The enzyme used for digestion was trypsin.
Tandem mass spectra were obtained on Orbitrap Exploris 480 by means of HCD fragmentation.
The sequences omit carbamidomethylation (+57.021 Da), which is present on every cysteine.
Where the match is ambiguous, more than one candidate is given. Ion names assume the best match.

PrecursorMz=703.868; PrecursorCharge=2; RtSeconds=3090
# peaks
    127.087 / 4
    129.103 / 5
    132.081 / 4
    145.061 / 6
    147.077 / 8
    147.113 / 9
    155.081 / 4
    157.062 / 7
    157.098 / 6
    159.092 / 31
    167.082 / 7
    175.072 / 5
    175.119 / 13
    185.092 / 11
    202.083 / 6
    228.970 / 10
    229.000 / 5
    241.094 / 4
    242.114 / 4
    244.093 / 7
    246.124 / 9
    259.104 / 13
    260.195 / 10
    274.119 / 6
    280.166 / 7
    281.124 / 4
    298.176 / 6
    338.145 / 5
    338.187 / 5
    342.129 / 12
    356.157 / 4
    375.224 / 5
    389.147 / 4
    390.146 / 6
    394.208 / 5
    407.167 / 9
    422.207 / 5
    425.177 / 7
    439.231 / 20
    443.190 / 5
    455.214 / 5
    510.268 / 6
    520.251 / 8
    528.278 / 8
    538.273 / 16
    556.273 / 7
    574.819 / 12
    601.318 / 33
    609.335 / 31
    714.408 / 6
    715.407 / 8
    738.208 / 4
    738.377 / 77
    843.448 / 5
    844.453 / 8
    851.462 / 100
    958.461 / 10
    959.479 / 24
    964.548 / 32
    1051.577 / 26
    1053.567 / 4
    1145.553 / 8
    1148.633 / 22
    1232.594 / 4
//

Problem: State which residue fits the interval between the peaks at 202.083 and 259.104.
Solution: A residue mass of 57.021, that of glycine (G), matches the observed gap of 57.021.

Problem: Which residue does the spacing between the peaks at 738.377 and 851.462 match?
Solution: Spacing 113.085 -> leucine or isoleucine (L/I), residue mass 113.084.

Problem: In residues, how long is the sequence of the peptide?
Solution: 14 residues.

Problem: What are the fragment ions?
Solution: {"y1": 175.119, "y3": 439.231, "y5": 609.335, "y6": 738.377, "y7": 851.462, "y8": 964.548, "y9": 1051.577, "y10": 1148.633, "y10²⁺": 574.819, "b2": 145.061, "b3": 202.083, "b4": 259.104, "b5": 356.157, "b6": 443.190, "b7": 556.273, "y3-NH3": 422.207, "b4-H2O": 241.094, "b5-H2O": 338.145, "b6-H2O": 425.177, "a7": 528.278, "internal-GP-CO": 127.087, "internal-GP": 155.081, "internal-PS-CO": 157.098, "internal-PS-H2O": 167.082, "internal-PS": 185.092, "internal-GPS": 242.114, "internal-PSL-H2O": 280.166, "internal-PSL": 298.176}

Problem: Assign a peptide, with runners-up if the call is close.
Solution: SGGGPSLIEAVTYR [very high]